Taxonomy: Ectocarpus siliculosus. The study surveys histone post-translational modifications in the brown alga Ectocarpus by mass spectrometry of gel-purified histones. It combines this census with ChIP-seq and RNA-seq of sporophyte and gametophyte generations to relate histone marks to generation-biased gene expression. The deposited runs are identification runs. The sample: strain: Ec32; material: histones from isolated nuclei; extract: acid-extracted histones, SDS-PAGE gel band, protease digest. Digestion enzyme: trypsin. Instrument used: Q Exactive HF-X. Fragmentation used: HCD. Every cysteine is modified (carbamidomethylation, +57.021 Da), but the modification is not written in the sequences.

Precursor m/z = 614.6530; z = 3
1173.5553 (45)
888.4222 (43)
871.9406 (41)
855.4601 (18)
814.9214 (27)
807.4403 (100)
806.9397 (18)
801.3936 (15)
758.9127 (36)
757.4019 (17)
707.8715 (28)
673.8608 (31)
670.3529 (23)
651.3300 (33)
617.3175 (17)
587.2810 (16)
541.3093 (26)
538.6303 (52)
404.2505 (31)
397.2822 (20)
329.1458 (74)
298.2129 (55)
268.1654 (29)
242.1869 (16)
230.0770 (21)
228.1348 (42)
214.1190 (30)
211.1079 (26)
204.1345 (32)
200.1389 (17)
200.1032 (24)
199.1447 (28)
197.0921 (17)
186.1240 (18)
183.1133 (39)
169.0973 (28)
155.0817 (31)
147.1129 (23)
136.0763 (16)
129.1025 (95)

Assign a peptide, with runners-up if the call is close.
VNDVLKGEVSMEHTVGK (confidence 0.99)

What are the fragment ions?
  129.1025 y1-H2O
  329.1458 b3
  1173.5553 y11
  888.4222 y8
  871.9406 y16 2+
  651.3300 b12 2+
  204.1345 y2
  404.2505 y4
  214.1190 b2
  707.8715 y13 2+
  814.9214 y15 2+
  541.3093 y5
  147.1129 y1
  670.3529 y6
  230.0770 internal ND
  855.4601 b8
  186.1240 a2
  757.4019 y14 2+
  197.0921 b2-NH3
  242.1869 internal LK
  587.2810 y11 2+
  801.3936 y7

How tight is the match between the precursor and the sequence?
Referenced to the computed m/z of 614.6524, the error is +1.0 ppm.